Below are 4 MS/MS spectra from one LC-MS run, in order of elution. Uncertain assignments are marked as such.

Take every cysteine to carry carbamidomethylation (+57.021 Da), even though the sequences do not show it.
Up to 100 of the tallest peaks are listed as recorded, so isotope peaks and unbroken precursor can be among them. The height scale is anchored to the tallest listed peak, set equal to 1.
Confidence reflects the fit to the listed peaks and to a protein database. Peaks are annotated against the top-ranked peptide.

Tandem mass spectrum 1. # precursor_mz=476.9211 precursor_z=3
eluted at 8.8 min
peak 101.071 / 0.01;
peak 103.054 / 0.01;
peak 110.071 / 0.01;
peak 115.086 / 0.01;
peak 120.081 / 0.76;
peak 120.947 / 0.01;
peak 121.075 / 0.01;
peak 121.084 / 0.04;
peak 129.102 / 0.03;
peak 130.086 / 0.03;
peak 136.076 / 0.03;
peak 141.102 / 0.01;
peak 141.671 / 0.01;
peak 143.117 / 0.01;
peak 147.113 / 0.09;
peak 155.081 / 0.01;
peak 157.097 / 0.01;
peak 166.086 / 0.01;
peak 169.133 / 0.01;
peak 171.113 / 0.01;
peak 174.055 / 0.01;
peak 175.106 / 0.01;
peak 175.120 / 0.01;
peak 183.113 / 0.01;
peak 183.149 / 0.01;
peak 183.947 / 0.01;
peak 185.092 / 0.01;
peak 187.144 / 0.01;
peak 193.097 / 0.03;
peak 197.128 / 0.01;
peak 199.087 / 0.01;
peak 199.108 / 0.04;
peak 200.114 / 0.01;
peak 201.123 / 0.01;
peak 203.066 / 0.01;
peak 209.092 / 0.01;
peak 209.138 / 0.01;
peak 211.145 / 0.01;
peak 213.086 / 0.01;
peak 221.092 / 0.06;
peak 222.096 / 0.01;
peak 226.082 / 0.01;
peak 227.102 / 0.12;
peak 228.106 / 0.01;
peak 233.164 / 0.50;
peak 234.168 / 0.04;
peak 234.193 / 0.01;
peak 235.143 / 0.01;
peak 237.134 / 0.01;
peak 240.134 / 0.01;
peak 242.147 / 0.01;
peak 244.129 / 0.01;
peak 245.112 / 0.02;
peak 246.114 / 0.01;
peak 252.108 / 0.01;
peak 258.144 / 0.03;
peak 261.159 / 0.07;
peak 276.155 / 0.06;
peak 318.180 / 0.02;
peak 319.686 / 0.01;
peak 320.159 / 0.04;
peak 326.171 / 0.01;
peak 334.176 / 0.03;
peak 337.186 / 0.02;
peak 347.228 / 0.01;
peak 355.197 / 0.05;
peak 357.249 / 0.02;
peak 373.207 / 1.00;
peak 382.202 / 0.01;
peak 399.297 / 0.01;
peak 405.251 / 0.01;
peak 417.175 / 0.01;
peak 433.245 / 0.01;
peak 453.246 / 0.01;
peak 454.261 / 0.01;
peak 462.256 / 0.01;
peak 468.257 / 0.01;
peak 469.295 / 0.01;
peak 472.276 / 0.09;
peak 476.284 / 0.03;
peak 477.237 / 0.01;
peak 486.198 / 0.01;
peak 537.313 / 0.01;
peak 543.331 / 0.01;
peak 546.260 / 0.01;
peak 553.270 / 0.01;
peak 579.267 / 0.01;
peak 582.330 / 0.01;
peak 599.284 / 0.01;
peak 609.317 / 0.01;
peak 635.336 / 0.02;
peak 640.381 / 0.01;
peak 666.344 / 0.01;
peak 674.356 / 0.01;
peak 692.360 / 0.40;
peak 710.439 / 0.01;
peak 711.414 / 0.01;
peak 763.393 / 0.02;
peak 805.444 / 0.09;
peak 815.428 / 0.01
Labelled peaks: {"110.071": "imm H", "120.081": "imm F", "121.084": "imm F 13C", "129.102": "y(1)-H2O", "130.086": "y(1)-NH3", "147.113": "y(1)", "155.081": "internal PG", "175.106": "a(2)", "183.113": "internal TV-H2O", "183.149": "internal IP-CO", "185.092": "b(2)-H2O", "201.123": "internal TV", "203.066": "internal DS", "209.138": "internal VH-CO", "211.145": "internal IP", "237.134": "internal VH", "252.108": "internal HN", "347.228": "y(3)", "373.207": "b(7)-H2O++", "382.202": "b(7)++", "417.175": "internal PGFD", "462.256": "y(4)", "553.270": "b(5)", "609.317": "y(5)", "666.344": "b(6)", "763.393": "y(7)"}
Candidate peptides:
1. TTVHNIPGFDSIK - 0.60
2. another sequence or form - 0.40

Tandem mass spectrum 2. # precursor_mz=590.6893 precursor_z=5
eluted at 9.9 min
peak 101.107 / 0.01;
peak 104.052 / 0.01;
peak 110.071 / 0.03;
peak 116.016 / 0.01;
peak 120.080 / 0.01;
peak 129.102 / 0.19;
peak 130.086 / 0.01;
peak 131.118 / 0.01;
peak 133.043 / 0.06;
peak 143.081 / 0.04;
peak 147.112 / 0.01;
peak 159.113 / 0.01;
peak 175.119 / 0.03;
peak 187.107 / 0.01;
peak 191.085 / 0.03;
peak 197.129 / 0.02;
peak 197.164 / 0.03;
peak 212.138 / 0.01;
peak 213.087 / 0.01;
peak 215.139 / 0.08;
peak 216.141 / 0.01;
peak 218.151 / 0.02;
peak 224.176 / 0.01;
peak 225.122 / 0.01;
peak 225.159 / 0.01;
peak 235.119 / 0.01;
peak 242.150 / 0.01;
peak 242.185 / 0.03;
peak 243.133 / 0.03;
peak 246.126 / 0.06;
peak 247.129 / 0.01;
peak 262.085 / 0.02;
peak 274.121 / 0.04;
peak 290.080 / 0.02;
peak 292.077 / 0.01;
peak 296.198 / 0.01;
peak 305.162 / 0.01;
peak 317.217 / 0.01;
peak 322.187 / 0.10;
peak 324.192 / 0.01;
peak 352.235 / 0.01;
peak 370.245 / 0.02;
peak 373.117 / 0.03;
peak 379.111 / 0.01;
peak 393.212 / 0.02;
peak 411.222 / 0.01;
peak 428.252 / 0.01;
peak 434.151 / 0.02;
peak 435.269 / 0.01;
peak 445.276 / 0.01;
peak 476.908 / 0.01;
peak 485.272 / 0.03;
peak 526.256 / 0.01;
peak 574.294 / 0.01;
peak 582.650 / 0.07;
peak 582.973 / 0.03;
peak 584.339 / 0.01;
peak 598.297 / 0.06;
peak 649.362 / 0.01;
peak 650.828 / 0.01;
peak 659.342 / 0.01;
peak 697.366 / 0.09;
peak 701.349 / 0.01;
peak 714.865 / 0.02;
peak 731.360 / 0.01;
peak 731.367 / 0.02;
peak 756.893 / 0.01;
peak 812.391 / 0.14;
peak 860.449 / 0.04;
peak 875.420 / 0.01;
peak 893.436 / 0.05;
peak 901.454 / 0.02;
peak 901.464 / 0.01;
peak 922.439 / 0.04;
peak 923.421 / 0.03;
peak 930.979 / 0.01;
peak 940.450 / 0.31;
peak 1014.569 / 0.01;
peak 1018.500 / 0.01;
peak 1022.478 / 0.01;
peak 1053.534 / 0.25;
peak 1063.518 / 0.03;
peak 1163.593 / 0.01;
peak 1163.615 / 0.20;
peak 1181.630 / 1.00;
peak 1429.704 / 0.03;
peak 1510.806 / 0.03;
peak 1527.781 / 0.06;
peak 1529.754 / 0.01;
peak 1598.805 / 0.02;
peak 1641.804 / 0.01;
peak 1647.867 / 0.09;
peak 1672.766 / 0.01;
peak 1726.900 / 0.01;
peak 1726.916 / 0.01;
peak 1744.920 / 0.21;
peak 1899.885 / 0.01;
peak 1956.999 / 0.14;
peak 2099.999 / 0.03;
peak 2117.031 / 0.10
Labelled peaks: {"101.107": "imm K", "104.052": "imm M", "110.071": "imm H", "129.102": "y(1)-H2O", "130.086": "y(1)-NH3", "133.043": "imm C(cam)", "147.112": "y(1)", "159.113": "y(3)++", "215.139": "a(2)", "216.141": "a(2) 13C", "218.151": "y(2)", "225.122": "b(2)-H2O", "243.133": "b(2)", "317.217": "y(3)", "324.192": "b(3)-H2O", "411.222": "b(4)-H2O", "428.252": "y(4)-NH3", "445.276": "y(4)", "1014.569": "y(9)", "1510.806": "y(13)", "1647.867": "y(14)", "1726.916": "y(15)-H2O", "1744.920": "y(15)", "1956.999": "y(17)", "2099.999": "y(18)-NH3", "2117.031": "y(18)"}
Candidate peptides:
1. ELVSMCICPDPHQRPDIGYVHQVAK - 0.90
Likely also present: KLQDVFEFR (2+), giving y(1) 175.119, b(2) 242.185, y(2) 322.187, b(3) 370.245, b(4) 485.272, b(5) 584.339, y(4) 598.297, y(5) 697.366, y(6) 812.391, b(7) 860.449, y(7) 940.450, y(8) 1053.534

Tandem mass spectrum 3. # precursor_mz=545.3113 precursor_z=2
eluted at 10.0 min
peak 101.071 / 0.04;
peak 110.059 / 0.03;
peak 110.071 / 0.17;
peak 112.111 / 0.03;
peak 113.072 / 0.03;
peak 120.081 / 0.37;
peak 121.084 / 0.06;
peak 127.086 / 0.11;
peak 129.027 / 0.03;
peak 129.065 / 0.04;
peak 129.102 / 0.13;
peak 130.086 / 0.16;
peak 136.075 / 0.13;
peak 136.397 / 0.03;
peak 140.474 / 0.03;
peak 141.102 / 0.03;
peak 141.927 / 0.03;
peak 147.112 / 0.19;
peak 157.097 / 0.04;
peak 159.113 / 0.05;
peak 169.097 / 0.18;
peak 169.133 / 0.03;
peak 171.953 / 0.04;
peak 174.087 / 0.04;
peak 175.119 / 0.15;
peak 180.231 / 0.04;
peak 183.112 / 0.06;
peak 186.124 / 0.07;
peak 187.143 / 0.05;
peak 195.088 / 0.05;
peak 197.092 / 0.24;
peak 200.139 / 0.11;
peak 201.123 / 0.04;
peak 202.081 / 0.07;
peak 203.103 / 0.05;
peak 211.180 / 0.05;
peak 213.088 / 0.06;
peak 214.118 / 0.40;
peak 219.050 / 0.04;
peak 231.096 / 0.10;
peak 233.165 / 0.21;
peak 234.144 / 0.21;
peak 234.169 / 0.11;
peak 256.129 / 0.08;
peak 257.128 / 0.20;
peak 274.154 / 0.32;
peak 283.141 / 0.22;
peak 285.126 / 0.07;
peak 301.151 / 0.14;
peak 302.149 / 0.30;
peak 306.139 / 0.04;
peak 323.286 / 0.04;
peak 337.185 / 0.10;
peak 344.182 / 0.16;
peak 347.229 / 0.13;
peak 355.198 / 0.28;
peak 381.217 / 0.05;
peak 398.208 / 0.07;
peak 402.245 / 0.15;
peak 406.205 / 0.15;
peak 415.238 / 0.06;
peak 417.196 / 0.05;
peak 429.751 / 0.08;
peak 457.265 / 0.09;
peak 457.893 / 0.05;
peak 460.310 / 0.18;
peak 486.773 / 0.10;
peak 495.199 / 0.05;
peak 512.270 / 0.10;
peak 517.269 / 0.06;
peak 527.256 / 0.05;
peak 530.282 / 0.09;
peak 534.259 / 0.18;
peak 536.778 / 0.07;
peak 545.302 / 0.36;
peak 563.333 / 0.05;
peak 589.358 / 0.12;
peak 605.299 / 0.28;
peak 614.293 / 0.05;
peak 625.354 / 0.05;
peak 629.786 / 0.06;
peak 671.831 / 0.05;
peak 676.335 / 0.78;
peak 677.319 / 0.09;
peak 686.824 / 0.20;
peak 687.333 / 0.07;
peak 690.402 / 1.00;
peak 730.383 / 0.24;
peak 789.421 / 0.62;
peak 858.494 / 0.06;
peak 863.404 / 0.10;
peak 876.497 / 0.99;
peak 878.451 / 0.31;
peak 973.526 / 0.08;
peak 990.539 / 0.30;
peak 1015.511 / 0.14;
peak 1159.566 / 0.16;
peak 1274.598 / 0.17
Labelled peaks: {"129.102": "y(1)-H2O", "130.086": "y(1)-NH3", "147.112": "y(1)", "186.124": "a(2)", "197.092": "b(2)-NH3", "214.118": "b(2)", "234.144": "y(2)", "283.141": "b(3)-H2O", "301.151": "b(3)", "337.185": "y(6)-NH3++", "344.182": "internal TEL", "347.229": "y(3)", "417.196": "internal SVTE", "429.751": "y(8)-H2O++", "457.265": "internal TELL", "460.310": "y(4)", "486.773": "y(9)-H2O++", "589.358": "y(5)", "690.402": "y(6)", "858.494": "y(8)-H2O", "876.497": "y(8)", "973.526": "y(9)-NH3", "990.539": "y(9)"}
Candidate peptides:
1. VNSVTELLSK - 0.99

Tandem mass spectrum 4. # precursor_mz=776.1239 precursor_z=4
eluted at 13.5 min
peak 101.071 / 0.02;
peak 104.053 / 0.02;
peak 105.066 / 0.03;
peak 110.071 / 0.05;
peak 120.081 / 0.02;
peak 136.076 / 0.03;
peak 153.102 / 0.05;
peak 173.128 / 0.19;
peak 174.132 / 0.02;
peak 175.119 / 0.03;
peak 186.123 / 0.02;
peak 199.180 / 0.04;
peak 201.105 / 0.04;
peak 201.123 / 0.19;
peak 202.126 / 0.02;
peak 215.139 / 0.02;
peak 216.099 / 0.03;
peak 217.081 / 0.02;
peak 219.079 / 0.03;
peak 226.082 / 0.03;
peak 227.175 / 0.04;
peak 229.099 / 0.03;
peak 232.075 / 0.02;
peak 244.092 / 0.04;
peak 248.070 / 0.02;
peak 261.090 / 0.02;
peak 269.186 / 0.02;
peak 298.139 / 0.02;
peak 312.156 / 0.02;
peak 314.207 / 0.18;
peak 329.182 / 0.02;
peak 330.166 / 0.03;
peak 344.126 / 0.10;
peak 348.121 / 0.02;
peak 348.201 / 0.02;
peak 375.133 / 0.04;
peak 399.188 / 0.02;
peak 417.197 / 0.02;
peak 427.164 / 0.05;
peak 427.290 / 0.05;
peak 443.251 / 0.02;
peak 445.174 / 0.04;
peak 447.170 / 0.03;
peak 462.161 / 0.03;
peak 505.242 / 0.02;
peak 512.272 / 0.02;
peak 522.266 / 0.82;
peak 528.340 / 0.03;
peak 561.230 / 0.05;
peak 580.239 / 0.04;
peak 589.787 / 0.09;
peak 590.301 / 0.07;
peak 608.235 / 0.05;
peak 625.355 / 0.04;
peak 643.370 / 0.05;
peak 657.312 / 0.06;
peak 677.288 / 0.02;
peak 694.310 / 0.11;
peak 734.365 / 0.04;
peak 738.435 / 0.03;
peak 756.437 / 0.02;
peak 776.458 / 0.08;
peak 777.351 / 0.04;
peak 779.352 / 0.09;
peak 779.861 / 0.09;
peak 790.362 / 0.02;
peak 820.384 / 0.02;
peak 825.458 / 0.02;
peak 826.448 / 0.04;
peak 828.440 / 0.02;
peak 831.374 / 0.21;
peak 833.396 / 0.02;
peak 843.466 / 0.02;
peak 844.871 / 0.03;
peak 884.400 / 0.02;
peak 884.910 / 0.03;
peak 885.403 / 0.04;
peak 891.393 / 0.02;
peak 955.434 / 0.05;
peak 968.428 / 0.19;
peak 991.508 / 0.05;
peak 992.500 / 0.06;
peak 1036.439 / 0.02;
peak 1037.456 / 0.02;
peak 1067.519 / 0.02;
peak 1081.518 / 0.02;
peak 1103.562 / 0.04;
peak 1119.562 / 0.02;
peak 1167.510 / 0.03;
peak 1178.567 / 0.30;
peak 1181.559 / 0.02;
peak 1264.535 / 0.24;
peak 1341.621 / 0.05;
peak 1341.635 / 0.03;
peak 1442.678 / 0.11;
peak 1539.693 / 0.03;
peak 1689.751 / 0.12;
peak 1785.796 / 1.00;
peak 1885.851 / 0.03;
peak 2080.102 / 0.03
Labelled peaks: {"104.053": "imm M", "110.071": "imm H", "136.076": "imm Y", "173.128": "a(2)", "174.132": "a(2) 13C", "175.119": "y(1)", "199.180": "internal LL-CO", "201.105": "internal PM-CO", "201.123": "b(2)", "202.126": "b(2) 13C", "215.139": "internal LT", "216.099": "internal EN-CO", "217.081": "internal TD", "219.079": "internal SM", "226.082": "internal EN-H2O", "227.175": "internal LL", "229.099": "internal PM", "244.092": "internal EN", "261.090": "internal ME", "312.156": "internal LTD-H2O", "314.207": "b(3)", "330.166": "internal LTD", "344.126": "internal PMD", "348.121": "internal SME", "348.201": "internal PIH", "375.133": "internal MEN", "417.197": "internal TDIS", "427.290": "b(4)", "443.251": "internal LLTD", "445.174": "internal PMDT", "447.170": "internal HHGD", "462.161": "internal SMEN", "505.242": "y(4)-NH3", "522.266": "y(4)", "528.340": "b(5)", "589.787": "y(10)++", "608.235": "internal PMDTY", "625.355": "b(6)-H2O", "643.370": "b(6)", "657.312": "internal PIHHGD", "677.288": "y(6)-NH3", "694.310": "y(6)", "738.435": "b(7)-H2O", "779.352": "y(13)++", "779.861": "y(13)++ 13C", "820.384": "y(21)+++", "831.374": "y(7)", "844.871": "y(14)++", "884.400": "y(15)-H2O++", "884.910": "y(15)-H2O++ 13C", "968.428": "y(8)", "1081.518": "y(9)", "1103.562": "b(10)", "1178.567": "y(10)", "1341.635": "y(11)", "1442.678": "y(12)", "1539.693": "y(13)-H2O", "1785.796": "y(15)"}
Candidate peptides:
1. SLLLTDISMENVPMDTYPIHHGDPSYR - 0.99

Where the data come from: Cell line proteomes, likely fractionated for deep coverage and in part stable isotope labelled; LC-MS/MS on Orbitrap Fusion Lumos; reprocessed with MaxQuant. The protease used was trypsin. The data come from Orbitrap Fusion Lumos.